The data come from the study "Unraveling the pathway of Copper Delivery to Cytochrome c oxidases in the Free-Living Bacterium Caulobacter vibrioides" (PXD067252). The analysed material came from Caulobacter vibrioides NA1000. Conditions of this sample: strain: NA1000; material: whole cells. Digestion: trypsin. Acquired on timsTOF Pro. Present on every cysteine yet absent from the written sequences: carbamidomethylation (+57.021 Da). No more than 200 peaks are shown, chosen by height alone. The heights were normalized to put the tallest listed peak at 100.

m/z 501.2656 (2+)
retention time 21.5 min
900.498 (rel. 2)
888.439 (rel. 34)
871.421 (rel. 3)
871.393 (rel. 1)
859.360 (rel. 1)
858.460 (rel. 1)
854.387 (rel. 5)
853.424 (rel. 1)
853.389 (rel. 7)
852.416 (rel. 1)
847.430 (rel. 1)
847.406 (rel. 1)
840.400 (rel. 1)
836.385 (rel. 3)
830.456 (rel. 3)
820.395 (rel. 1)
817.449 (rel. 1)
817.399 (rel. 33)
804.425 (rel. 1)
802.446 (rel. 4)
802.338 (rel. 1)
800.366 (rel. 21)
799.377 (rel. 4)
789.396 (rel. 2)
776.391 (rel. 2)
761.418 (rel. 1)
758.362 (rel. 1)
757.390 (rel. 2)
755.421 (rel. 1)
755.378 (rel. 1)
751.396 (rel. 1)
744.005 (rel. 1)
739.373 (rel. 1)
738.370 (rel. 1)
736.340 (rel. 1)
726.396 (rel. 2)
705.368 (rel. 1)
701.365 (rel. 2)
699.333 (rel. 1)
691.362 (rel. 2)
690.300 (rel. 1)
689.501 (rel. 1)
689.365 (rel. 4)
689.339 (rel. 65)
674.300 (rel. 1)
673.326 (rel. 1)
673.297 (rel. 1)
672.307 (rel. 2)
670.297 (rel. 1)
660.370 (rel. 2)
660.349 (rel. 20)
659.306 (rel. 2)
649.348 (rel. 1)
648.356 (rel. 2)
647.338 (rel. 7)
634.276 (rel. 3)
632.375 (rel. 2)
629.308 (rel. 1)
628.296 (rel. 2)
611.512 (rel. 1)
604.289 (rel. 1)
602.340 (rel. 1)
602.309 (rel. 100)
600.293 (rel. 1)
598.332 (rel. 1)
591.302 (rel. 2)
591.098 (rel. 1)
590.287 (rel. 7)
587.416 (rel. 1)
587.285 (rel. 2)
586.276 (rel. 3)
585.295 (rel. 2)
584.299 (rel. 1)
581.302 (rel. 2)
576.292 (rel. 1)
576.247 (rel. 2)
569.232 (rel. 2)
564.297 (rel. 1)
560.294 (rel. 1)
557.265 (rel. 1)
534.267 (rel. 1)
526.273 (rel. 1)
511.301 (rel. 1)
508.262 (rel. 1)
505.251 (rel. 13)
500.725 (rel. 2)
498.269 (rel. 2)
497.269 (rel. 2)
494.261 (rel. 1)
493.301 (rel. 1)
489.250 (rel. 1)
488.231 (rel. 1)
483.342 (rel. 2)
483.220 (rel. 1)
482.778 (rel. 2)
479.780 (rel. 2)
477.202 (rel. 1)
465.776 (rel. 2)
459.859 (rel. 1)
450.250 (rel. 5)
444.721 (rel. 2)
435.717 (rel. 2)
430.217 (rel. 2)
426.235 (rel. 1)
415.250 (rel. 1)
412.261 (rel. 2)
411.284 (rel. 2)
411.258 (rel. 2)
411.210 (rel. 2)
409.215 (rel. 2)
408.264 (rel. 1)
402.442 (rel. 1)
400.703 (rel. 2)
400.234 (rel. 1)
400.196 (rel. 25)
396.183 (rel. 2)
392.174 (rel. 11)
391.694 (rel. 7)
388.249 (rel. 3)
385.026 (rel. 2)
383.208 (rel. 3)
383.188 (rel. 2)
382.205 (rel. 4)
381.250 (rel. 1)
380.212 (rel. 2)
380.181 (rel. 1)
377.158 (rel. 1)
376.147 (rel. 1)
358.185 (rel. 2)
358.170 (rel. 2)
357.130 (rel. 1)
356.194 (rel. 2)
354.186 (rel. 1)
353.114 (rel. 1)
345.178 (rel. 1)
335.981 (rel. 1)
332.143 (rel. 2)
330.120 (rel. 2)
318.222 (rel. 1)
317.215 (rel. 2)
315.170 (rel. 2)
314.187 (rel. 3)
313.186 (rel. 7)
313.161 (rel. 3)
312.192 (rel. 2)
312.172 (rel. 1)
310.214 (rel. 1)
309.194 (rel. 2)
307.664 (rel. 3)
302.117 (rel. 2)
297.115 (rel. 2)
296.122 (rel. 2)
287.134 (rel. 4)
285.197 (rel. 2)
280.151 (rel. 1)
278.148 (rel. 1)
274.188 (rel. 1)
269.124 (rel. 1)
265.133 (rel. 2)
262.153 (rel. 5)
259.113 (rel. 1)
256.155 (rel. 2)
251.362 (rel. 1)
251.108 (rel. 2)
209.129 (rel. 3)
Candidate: IAQSPLCGR
How sure: 0.99
Other possibilities: -
Protein match: Phosphoribosylamine--glycine ligase (purD, Q9ABD2); Residues: 22-30
Interpreted peaks: int. AQS-H2O at 269.124 | a3 at 285.197 | int. AQS at 287.134 | b3 at 313.186 | b3 isotope at 314.187 | y6++ at 345.178 | b4-H2O at 382.205 | b4-NH3 at 383.188 | y3 at 392.174 | y7-H2O++ at 400.196 | int. QSPL at 426.235 | y8-H2O++ at 435.717 | y8++ at 444.721 | y4-NH3 at 488.231 | b5 at 497.269 | y4 at 505.251 | y5 at 602.309 | y6-NH3 at 672.307 | y6 at 689.339 | y7-H2O at 799.377 | y7-NH3 at 800.366 | y7 at 817.399 | y8-NH3 at 871.421 | y8 at 888.439
Likely co-fragmented peptide: TPIVVNDSR (2+, m/z 500.77): b3 at 312.192 | b4 at 411.258 | y5 at 590.287 | y7 at 802.446